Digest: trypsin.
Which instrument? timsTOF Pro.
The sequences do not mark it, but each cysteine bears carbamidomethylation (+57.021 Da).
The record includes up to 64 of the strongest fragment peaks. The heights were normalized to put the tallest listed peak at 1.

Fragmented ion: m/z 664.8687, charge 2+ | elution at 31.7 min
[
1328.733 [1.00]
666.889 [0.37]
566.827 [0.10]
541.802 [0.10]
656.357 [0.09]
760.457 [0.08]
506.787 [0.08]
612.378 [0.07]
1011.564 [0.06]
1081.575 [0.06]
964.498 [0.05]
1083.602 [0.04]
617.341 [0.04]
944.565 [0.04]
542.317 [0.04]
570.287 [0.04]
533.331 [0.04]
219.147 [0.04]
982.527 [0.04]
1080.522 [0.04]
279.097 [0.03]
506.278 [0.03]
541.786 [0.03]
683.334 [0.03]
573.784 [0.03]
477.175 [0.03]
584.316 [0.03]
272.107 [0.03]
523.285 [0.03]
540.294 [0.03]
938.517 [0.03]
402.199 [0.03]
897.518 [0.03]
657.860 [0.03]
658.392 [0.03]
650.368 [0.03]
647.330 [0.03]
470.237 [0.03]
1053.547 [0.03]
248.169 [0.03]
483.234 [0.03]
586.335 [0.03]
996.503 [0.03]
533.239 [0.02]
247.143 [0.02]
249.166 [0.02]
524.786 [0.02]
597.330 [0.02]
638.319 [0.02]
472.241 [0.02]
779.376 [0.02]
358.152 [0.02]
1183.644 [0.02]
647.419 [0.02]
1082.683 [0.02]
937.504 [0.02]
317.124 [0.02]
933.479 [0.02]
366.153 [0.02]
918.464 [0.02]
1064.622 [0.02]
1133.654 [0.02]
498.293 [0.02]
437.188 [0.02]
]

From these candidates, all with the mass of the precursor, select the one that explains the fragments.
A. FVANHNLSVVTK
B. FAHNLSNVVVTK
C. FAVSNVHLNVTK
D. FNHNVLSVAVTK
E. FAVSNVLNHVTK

A, FVANHNLSVVTK. The b and y ions that match come to 10 for A, 2 for B, 4 for C, 2 for D and 4 for E.

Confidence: confident
Peaks accounted for:
a(2) 219.147
b(2) 247.143
y(9) 2+ 506.278
y(5) 533.331
y(10) 2+ 541.802
prec-NH3 2+ 656.357
b(6) 683.334
y(7) 760.457
b(7)-NH3 779.376
y(8) 897.518
b(9)-H2O 964.498
b(9) 982.527
y(9) 1011.564
b(10) 1081.575
prec 1328.733